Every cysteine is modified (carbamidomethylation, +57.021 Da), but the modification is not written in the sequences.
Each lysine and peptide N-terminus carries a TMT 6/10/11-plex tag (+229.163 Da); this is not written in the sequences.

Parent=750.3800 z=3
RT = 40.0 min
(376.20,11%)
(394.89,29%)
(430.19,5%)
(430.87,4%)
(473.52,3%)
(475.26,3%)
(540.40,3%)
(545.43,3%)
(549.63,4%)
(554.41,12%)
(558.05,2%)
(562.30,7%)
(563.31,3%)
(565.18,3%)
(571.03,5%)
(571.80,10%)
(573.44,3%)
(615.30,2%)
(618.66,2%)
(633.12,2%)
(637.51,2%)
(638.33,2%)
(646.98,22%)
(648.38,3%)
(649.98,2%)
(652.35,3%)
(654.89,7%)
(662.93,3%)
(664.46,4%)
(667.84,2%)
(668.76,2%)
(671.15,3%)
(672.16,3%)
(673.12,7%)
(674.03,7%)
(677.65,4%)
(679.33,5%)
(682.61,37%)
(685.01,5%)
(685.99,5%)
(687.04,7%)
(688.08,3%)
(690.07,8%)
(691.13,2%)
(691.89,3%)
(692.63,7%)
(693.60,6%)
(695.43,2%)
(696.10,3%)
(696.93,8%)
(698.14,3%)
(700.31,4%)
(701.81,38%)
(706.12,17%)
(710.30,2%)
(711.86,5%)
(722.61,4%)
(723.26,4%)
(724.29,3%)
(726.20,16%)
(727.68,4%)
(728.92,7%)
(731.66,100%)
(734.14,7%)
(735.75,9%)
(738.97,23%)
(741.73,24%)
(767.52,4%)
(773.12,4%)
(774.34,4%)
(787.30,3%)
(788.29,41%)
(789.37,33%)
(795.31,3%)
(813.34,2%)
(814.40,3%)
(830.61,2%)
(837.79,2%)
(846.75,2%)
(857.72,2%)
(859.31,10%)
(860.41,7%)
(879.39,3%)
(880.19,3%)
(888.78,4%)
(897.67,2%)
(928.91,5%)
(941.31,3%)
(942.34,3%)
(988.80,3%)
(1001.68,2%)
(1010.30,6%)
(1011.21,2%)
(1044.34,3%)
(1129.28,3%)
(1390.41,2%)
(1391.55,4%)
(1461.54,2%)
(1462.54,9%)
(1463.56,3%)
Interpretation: QEAGTGPAS(+79.97)PGQAPESVK (99%)
Mods: phosphorylation on S9
Precursor mass error: +1.7 ppm
Intensity explained: 46%
Bond coverage: 10 of 17
Protein: Krueppel-like factor 15 (Klf15, Q9EPW2)
Location: 229-246
Taxon: Mus musculus
Neutral mass: 2248.118 Da
Fragment ions:
mz,ion
376.20,y(1)
394.89,y(5)^2+
475.26,y(2)
554.41,b(10)-H3PO4^2+ or b(9)^2+
558.05,b(3)
571.80,y(9)^2+
615.30,b(4)
646.98,b(12)-H3PO4^2+
654.89,y(10)^2+
682.61,b(13)-H3PO4^2+
690.07,y(11)^2+ or y(12)-H3PO4^2+
731.66,b(13)^2+
738.97,y(12)^2+
773.12,b(6)
788.29,y(5)
859.31,y(6)
860.41,y(6) M+1
941.31,b(8)
1010.30,b(9)-H3PO4
1011.21,b(9)-H3PO4 M+1
1044.34,y(8)
1390.41,b(12)
1461.54,b(13)

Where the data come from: Species: Mus musculus. Sample conditions: strain: Collaborative Cross strains (mixed in multiplex); material: liver; treatment: fasted 6 hours; extract: Fe-NTA phosphopeptide enrichment; multiplexed samples: male and female mice of 58 Collaborative Cross strains plus pooled reference. Digested with trypsin. The fragmentation method was CID. Fragment m/z values are accurate only to about 0.5.